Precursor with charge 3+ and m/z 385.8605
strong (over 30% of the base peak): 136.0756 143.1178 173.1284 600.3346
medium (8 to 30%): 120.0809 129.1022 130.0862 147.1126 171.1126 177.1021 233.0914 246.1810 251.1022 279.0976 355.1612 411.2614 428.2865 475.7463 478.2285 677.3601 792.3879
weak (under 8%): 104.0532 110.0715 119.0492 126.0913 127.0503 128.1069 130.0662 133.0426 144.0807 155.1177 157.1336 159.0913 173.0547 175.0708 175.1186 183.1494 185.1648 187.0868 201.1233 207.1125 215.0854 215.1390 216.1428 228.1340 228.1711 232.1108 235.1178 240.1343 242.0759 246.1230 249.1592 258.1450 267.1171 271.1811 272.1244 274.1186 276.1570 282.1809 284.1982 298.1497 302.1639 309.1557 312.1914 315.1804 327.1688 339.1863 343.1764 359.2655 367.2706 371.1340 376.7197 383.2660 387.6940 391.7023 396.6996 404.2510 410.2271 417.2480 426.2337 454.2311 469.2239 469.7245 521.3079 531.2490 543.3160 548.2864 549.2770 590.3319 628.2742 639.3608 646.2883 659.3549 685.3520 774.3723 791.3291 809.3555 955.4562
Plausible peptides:
- SLYDSWKEK, probability 0.99
Modified residues: none; Elemental formula: C53H78N12O17; Calculated monoisotopic mass: 1154.5608 Da; Share of listed intensity explained: 42%; Cleavages seen: 7 of 8; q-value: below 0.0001; Observed mass: 1154.560 Da
Marked peaks:
- 129.1022: y1-H2O
- 130.0662: y2-NH3^2
- 130.0862: y1-NH3
- 136.0756: imm Y
- 147.1126: y1
- 159.0913: imm W
- 173.1284: a2
- 201.1233: b2
- 258.1450: y2-H2O
- 276.1570: y2
- 339.1863: y5^2
- 387.6940: y6-H2O^2
- 396.6996: y6^2
- 404.2510: y3
- 469.2239: y7-H2O^2
- 469.7245: y7-NH3^2
- 478.2285: y7^2
- 590.3319: y4
- 659.3549: y5-H2O
- 677.3601: y5
- 774.3723: y6-H2O
- 792.3879: y6
- 955.4562: y7

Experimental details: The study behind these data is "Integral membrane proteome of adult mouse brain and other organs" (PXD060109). The sample was obtained from Mus musculus. The sample: genotype: wild type; material: kidney; extract: integral membrane fraction (carbonate-extracted); time: adult. Protein digestion was performed with trypsin.